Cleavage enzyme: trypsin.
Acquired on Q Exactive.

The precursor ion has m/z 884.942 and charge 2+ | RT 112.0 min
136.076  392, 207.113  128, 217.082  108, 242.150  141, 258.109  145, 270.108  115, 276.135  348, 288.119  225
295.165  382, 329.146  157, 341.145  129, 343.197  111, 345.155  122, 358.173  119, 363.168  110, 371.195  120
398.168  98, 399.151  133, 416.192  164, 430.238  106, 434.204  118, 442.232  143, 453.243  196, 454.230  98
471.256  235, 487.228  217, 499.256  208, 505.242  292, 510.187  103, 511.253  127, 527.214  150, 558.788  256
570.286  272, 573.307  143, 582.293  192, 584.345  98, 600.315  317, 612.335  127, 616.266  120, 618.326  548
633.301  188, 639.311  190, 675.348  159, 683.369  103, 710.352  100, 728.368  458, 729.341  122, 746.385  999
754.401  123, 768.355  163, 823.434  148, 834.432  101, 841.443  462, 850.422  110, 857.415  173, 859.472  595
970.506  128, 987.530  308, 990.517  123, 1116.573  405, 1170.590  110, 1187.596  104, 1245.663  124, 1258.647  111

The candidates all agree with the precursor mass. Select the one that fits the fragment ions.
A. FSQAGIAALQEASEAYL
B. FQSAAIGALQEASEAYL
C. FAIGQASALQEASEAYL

B fits best.

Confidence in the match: 99%
Fragment ions: 295.17 [y2 +YL], 276.14 [b2 +FQ], 363.17 [b3 +S], 434.20 [b4 +A], 505.24 [b5 +A], 618.33 [b6 +I], 675.35 [b7 +G], 746.39 [b8 +A], 859.47 [b9 +L], 987.53 [b10 +Q], 1116.57 [b11 +E], 345.16 [b3-H2O], 416.19 [b4-H2O], 487.23 [b5-H2O], 600.32 [b6-H2O], 728.37 [b8-H2O], 970.51 [b10-NH3], 1170.59 [b12-NH3], 217.08 [int SE], 242.15 [int LQ], 258.11 [int QE], 270.11 [int EAS-H2O], 288.12 [int EAS], 329.15 [int QEA], 343.20 [int SAAI], 358.17 [int QSAA], 371.20 [int LQE], 442.23 [int ALQE], 136.08 [immonium Y]